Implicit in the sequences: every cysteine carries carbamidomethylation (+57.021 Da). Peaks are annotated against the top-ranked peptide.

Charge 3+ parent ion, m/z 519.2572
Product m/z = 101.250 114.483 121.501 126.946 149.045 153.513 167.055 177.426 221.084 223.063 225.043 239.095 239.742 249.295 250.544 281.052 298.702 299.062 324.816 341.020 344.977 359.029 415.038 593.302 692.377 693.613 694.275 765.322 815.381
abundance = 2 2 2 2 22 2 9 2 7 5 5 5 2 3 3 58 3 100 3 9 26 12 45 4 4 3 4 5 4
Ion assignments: 694.275 is y7 | 765.322 is y8 +A | 593.302 is b5 | 692.377 is b6 +V
Match: EHQVVVVAGDTGCGK [probable, 90%]
Calculated mass: 1554.7460 Da
Share of listed intensity explained: 5%
Bond coverage: 4 of 14
Source protein: Probable ATP-dependent RNA helicase DHX34 (DHX34, Q14147)
Residues: 177-191
Precursor neutral mass: 1554.750 Da

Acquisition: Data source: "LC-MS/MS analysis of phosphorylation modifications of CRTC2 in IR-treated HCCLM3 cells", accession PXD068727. Taxonomy: Homo sapiens. Conditions of this sample: strain: HCCLM3; material: cells; treatment: ionizing irradiation; extract: CRTC2 pull-down, tryptic digest. Proteins were digested with trypsin. These are HCD spectra acquired on Orbitrap Eclipse.